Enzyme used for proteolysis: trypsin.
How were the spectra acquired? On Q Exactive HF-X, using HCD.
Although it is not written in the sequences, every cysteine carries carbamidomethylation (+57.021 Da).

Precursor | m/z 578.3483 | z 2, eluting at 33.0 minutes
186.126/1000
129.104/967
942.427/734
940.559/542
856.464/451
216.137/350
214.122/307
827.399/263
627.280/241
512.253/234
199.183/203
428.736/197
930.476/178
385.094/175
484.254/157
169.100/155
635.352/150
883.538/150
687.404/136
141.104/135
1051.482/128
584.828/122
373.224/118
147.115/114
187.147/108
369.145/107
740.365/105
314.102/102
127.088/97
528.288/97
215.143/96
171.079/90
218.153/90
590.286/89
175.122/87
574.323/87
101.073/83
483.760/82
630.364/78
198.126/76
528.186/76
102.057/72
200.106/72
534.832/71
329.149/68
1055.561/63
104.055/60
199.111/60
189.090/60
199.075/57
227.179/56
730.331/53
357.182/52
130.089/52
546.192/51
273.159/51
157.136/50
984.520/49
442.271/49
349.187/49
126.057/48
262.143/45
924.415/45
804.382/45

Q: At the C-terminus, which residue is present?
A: Lysine, K.

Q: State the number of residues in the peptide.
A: Its length is 11 residues.

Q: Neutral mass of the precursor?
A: The value is 1154.682 Da, the product of (m/z − 1.00728) and 2.

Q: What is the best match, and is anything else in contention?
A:
1. SKGPVINEIAK (high)

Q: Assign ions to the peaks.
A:
- immonium E, 102.057
- y1-H2O, 129.104
- y1-NH3, 130.089
- y1, 147.115
- b2-H2O, 198.126
- b2-NH3, 199.111
- b2, 216.137
- y2, 218.153
- b3, 273.159
- y8^2, 442.271
- y10^2, 534.832
- y5, 574.323
- y8, 883.538
- y9, 940.559

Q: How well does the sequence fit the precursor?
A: From the calculated m/z, 578.3402, an error of +13.9 ppm follows.

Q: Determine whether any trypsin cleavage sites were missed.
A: Missed after K2; count 1.

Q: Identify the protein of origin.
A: Bifunctional oligoribonuclease/PAP phosphatase NrnA (RAK27_06335, A0AAW9K178, Carnobacterium maltaromaticum), residues 271 to 281.

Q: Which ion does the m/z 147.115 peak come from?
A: m/z 147.115 is labelled y1, which refers to the last residue (K), charge 1+.